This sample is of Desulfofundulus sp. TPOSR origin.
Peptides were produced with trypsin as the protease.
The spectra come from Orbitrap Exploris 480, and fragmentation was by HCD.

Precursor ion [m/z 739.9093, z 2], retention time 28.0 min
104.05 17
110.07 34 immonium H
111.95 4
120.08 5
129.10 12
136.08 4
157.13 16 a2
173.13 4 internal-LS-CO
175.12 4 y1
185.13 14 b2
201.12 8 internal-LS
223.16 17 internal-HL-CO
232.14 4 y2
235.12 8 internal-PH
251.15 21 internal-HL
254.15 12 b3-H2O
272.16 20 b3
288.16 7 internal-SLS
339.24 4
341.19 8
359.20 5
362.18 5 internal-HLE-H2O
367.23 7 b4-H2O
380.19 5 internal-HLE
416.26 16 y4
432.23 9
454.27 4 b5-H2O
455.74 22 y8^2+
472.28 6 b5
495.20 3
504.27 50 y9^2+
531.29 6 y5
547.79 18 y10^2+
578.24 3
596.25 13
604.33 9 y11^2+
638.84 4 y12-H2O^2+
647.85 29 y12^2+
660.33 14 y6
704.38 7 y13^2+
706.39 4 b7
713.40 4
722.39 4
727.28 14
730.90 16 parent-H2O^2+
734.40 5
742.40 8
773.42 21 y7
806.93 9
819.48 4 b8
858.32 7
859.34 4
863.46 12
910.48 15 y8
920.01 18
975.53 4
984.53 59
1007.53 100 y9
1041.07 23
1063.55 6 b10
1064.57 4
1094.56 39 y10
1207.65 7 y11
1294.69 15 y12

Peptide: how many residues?
The peptide has 14 residues.

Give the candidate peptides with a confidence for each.
ALSLSPHLEDLAGR
Match probability: 99%
Close rivals: none close

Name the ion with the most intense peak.
The peak at m/z 1007.53 is the ion y9, which here means the last 9 residues (PHLEDLAGR), charge 1+.

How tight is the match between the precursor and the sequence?
Calculation gives m/z 739.9017, hence an error of +10.2 ppm.

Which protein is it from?
Multimeric flavodoxin WrbA (SAMN02745219_00671, A0A1M6CGB7, Desulfofundulus thermosubterraneus), residues 102 to 115.

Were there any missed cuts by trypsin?
Zero.